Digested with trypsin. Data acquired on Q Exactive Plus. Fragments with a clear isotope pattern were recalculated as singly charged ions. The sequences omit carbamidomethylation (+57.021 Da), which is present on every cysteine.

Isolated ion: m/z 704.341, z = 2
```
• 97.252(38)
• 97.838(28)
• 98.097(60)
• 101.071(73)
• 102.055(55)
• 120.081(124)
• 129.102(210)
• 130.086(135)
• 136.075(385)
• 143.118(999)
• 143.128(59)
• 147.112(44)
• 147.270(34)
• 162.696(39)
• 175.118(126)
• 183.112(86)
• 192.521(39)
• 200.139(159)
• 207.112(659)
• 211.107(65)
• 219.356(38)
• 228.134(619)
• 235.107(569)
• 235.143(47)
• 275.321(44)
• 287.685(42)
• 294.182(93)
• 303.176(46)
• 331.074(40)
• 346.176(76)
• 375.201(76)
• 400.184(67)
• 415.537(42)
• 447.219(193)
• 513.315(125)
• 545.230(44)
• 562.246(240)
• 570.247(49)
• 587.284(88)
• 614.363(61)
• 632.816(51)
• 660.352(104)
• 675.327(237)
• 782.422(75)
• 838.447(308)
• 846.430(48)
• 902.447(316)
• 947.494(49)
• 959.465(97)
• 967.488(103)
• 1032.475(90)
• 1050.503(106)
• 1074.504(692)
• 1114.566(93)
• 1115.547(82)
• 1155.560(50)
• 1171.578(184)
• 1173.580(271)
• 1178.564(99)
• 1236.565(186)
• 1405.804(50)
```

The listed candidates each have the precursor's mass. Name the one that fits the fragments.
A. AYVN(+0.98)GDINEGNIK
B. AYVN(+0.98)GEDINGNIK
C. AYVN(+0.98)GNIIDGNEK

(C)

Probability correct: 0.99
Assigned peaks: y1 (147.112); y4 (447.219); y5 (562.246); y6 (675.327); y8 (902.447); y9 (959.465); y10 (1074.504); y11 (1173.580); y11²⁺ (587.284); b2 (235.107); b8 (846.430); y1-H2O (129.102); y1-NH3 (130.086); y5-NH3 (545.230); y11-H2O (1155.560); a2 (207.112); internal NI-CO (200.139); internal NI (228.134); internal N(+0.98)GNI (400.184); Imm-E (102.055); Imm-Y (136.075)